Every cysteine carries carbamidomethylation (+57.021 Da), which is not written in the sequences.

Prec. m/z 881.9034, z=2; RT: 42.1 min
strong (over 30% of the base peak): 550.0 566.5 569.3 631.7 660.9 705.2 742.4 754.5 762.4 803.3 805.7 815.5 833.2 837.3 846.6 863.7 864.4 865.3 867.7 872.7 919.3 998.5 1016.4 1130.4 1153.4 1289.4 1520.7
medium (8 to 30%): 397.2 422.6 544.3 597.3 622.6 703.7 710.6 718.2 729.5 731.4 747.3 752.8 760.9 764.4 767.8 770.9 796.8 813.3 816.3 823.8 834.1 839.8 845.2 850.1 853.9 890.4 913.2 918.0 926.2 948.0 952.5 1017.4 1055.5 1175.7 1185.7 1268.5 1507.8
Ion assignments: y5 569.3, y9 1016.4, y12(2+) 705.2, y13 1507.8, y13(2+) 754.5, y14(2+) 803.3, b7 747.3, b9 919.3, b7-H2O 729.5, precursor-H2O(2+) 872.7, y9+i 1017.4
Top candidate: TGPVTQYGDM(+15.99)QFM(+15.99)GAK - 0.90
PTMs: oxidation on M10 and oxidation on M13 | Error: +12.5 ppm | Neutral mass: 1761.792 Da | Residues whose order the peaks leave open: T1-G2, T5-Y7, G8-D9, M10-Q11, F12-K16

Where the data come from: Sample details: organism: Azotobacter chroococcum; strain: NCIMB 8003; material: cells. The protease here was trypsin. Spectra were acquired by CID fragmentation; the instrument was Orbitrap Fusion. Fragment tolerance: 0.5 m/z.